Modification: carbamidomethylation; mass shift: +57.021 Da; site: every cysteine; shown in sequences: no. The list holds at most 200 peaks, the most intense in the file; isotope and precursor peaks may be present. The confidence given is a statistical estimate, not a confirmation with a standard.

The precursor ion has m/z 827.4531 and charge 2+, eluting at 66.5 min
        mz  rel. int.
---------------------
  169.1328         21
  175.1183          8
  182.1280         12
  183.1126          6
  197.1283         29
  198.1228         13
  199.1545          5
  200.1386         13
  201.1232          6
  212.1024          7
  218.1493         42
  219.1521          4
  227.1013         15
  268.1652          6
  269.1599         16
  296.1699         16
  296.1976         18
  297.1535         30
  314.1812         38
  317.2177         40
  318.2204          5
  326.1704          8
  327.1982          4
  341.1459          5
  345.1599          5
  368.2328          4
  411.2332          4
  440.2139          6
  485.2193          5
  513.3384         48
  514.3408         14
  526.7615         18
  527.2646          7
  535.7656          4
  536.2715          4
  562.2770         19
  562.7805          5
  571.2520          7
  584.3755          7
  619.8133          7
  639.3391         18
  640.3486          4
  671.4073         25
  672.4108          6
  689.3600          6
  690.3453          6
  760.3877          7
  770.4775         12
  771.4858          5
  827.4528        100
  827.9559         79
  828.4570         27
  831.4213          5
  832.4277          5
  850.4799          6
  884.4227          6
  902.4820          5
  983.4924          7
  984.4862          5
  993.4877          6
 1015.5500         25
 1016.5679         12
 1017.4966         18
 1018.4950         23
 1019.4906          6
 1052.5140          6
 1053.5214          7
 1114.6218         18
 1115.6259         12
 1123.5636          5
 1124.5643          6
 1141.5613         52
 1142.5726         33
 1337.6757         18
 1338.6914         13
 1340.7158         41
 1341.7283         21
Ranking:
1. KANPEVNMVSAPVVAK (confidence 99%)
Modified residues: none | Chemical formula: C72H124N20O22S | Matched intensity: 85% | Bond coverage: 12 of 15 | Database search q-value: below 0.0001 | Protein match: D-3-phosphoglycerate dehydrogenase (serA, Q5LN57) | Residues: 379-394 | Taxon: Ruegeria pomeroyi | Stretches of unproven order: K1-A2, N7-M8, A15-K16
Marked peaks: 827.4528 [parent²⁺] | 827.9559 [parent²⁺ isotope] | 1141.5613 [b11] | 513.3384 [y5] | 218.1493 [y2] | 1340.7158 [y13] | 317.2177 [y3] | 314.1812 [b3] | 1142.5726 [b11 isotope] | 297.1535 [b3-NH3] | 197.1283 [int(PV)] | 828.4570 [parent²⁺ 2nd isotope] | 671.4073 [y7] | 1015.5500 [y10] | 1341.7283 [y13 isotope] | 169.1328 [int(PV-CO)] | 562.2770 [b11-H2O²⁺] | 296.1976 [int(PVV)] | 1337.6757 [b13] | 1114.6218 [y11] | 639.3391 [b6] | 526.7615 [b10-H2O²⁺] | 296.1699 [b3-H2O] | 227.1013 [int(PE)] | 514.3408 [y5 isotope] | 200.1386 [b2] | 770.4775 [y8] | 182.1280 [b2-H2O] | 1115.6259 [y11 isotope] | 326.1704 [int(PEV)] | 1053.5214 [b10-H2O isotope] | 584.3755 [y6] | 212.1024 [int(NP)] | 983.4924 [b9] | 571.2520 [int(PEVNM)] | 619.8133 [b12²⁺] | 527.2646 [b10-H2O²⁺ isotope] | 440.2139 [int(NPEV)] | 1124.5643 [b11-H2O isotope] | 268.1652 [int(APV)] | 201.1232 [y2-NH3] | 183.1126 [b2-NH3] | 1052.5140 [b10-H2O] | 884.4227 [b8] | 672.4108 [y7 isotope] | 345.1599 [int(VNM)] | 1123.5636 [b11-H2O] | 341.1459 [int(NPE)] | 318.2204 [y3 isotope] | 562.7805 [b11-H2O²⁺ isotope] | 771.4858 [y8 isotope] | 411.2332 [b4] | 535.7656 [b10²⁺] | 536.2715 [b10²⁺ isotope] | 219.1521 [y2 isotope]

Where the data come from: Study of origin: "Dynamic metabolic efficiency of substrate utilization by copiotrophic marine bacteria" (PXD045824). Species listed for the study: Alteromonas macleodii and Ruegeria pomeroyi DSS-3. Two copiotrophic marine bacteria, Ruegeria pomeroyi DSS-3 and Alteromonas macleodii MIT1002, were grown in batch culture on glucose, acetate, or both at equal carbon equivalents. Growth, uptake, respiration and gene and protein expression were followed through the growth cycle to understand determinants of bacterial growth and carbon use efficiency. Proteomes of biological triplicates were measured by label-free LC-MS/MS. Sample details: strain: DSS-3; material: cells; medium: acetate. Proteins were cut into peptides with trypsin. Mass spectrometer: Orbitrap Fusion.